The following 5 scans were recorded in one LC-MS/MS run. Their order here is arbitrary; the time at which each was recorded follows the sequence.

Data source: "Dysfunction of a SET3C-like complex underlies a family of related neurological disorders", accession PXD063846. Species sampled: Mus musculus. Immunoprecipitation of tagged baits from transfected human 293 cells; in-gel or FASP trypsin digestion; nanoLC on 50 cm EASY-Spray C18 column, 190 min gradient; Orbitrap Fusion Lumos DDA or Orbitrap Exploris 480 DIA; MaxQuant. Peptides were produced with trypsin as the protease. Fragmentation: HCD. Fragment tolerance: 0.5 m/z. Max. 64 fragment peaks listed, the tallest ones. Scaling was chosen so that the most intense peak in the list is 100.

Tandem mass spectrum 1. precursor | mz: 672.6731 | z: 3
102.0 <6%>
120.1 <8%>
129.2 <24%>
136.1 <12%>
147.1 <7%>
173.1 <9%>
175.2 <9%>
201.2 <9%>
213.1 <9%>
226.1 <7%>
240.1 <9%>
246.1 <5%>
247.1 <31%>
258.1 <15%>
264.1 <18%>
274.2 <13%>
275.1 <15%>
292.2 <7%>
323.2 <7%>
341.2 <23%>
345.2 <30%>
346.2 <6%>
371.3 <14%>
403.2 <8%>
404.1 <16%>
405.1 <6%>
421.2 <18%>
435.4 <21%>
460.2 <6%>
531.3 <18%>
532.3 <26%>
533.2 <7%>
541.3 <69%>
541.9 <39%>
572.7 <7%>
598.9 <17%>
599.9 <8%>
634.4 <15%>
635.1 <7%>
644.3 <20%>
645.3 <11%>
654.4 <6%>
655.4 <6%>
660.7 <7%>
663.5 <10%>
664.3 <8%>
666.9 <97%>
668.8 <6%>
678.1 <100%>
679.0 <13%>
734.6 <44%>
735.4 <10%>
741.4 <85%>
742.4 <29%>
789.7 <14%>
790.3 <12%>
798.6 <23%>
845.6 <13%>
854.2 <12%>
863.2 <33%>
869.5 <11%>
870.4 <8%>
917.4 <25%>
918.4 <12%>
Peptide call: QYEQISADPDKPLADGIR, 99%
Peak identities:
678.1,y(13)²⁺
666.9,parent-H2O³⁺
741.4,y(7)
541.3,y(10)²⁺
734.6,y(14)²⁺
863.2,y(16)²⁺
345.2,y(3)
742.4,y(7)+i
917.4,b(8)-H2O
798.6,y(15)²⁺
435.4,y(8)²⁺
644.3,y(6) or b(5)-H2O
421.2,b(3)
531.3,y(5)
264.1,a(2)
598.9,y(11)²⁺
404.1,b(3)-NH3
634.4,y(12)²⁺
275.1,b(2)-NH3 or b(4)²⁺
371.3,y(7)²⁺
274.2,b(2)-H2O
136.1,Imm-Y
869.5,y(8)
173.1,y(3)²⁺
175.2,y(1)
403.2,b(3)-H2O
870.4,y(8)+i
292.2,b(2)
460.2,y(4)
405.1,b(3)-NH3+i
668.8,y(13)-H2O²⁺
tR = 91.0 min

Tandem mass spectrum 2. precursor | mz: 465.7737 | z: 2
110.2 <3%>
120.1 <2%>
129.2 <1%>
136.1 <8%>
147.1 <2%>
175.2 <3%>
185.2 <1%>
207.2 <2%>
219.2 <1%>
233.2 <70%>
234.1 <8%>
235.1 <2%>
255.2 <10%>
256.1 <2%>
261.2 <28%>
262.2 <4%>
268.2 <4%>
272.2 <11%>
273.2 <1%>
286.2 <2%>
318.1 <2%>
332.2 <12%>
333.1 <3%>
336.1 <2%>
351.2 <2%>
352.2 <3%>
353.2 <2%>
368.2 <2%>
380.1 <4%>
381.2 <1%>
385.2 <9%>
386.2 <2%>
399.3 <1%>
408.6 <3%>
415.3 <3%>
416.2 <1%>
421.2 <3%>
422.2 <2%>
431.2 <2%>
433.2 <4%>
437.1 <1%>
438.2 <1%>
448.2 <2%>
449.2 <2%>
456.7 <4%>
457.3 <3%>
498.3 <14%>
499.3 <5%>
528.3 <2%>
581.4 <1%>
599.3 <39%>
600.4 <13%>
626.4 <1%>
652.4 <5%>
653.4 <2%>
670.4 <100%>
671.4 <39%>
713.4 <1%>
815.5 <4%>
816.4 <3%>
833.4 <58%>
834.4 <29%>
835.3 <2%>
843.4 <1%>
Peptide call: PYATIIPR, 99%
Peak identities:
670.4,y(6)
233.2,a(2)
833.4,y(7)
671.4,y(6)+i
599.3,y(5)
834.4,y(7)+i
261.2,b(2)
498.3,y(4)
600.4,y(5)+i
332.2,b(3)
272.2,y(2)
255.2,y(2)-NH3
385.2,y(3)
136.1,Imm-Y
652.4,y(6)-H2O
499.3,y(4)+i
433.2,b(4)
815.5,y(7)-H2O
415.3,b(4)-H2O
175.2,y(1)
386.2,y(3)+i
368.2,y(3)-NH3
416.2,b(4)-H2O+i
tR = 111.5 min

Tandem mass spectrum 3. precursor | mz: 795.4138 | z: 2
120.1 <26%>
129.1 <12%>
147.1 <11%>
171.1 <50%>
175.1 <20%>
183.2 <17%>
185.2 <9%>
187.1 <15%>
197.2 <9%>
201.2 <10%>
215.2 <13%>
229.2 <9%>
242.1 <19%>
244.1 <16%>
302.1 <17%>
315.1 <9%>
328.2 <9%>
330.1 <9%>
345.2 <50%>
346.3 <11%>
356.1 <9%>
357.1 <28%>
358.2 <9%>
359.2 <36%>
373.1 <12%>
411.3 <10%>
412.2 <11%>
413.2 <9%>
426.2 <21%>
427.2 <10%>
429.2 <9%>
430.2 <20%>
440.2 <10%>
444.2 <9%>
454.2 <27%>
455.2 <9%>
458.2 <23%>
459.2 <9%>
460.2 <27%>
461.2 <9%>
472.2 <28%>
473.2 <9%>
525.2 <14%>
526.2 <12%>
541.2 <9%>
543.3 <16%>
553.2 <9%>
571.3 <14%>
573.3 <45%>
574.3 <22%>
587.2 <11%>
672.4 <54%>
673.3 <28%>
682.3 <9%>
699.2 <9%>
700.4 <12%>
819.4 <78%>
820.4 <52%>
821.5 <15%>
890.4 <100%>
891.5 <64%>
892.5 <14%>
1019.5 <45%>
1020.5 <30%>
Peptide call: IGADDVEAFVIDAVR, 99%
Peak identities:
890.4,y(8)
819.4,y(7)
891.5,y(8)+i
672.4,y(6)
820.4,y(7)+i
171.1,b(2)
345.2,y(3)
573.3,y(5)
1019.5,y(9)
1020.5,y(9)+i
472.2,b(5)
673.3,y(6)+i
357.1,b(4)
454.2,b(5)-H2O
460.2,y(4)
120.1,Imm-F
574.3,y(5)+i
175.1,y(1)
242.1,b(3)
543.3,a(6)
571.3,b(6)
700.4,b(7)
473.2,b(5)+i
455.2,b(5)-H2O+i
682.3,b(7)-H2O
461.2,y(4)+i
553.2,b(6)-H2O
358.2,b(4)+i
444.2,a(5)
tR = 162.4 min

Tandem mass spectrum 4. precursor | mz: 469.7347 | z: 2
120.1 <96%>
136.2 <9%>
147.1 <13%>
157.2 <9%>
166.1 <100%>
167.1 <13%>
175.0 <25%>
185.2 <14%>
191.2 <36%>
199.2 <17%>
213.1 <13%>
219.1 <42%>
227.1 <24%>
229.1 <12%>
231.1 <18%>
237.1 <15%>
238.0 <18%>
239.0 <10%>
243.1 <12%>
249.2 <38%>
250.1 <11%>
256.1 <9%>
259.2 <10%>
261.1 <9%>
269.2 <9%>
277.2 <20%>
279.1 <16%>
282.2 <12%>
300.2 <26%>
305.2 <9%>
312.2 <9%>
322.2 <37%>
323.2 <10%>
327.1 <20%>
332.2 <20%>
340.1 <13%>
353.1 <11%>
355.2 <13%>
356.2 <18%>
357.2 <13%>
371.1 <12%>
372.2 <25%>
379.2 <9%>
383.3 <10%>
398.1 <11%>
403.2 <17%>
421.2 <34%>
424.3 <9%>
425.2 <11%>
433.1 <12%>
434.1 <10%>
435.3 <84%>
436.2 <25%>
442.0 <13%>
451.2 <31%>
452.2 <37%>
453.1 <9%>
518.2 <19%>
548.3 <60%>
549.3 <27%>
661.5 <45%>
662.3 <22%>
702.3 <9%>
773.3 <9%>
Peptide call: AFLADPSAF, 99%
Peak identities:
166.1,y(1)
120.1,Imm-F
219.1,b(2)
191.2,a(2)
421.2,y(4)
332.2,b(3)
518.2,b(5) or y(5)-H2O
403.2,b(4) or y(4)-H2O
237.1,y(2)
702.3,b(7)
773.3,b(8)
tR = 140.2 min

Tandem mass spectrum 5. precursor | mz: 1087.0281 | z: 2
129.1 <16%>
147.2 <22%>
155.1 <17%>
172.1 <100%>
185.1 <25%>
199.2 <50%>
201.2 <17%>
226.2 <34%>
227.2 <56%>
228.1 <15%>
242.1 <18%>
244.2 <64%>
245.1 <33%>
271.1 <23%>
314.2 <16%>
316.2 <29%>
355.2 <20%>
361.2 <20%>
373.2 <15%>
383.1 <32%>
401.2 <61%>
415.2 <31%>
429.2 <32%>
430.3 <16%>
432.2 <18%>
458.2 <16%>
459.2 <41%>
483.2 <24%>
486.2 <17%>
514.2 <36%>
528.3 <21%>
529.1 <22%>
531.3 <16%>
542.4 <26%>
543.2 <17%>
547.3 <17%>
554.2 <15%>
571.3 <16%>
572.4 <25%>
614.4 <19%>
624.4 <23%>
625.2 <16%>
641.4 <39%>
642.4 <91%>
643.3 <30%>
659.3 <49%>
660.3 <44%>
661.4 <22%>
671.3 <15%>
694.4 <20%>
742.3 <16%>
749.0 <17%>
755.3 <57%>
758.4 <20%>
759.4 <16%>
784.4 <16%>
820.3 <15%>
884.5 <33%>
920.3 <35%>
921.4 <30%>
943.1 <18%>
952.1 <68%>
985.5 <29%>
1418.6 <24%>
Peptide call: GNVPSSELQIYTW(+3.99)M(+15.99)DATLK, 90%
Peak identities:
172.1,b(2)
952.1,y(16)²⁺
884.5,y(7)
985.5,y(8)
542.4,b(6)
271.1,b(3)
147.2,y(1)
361.2,y(3)
694.4,y(6)
242.1,y(2)-H2O
432.2,y(4)
547.3,y(5)
155.1,b(2)-NH3
784.4,b(8)
129.1,y(1)-H2O
671.3,b(7)
tR = 129.4 min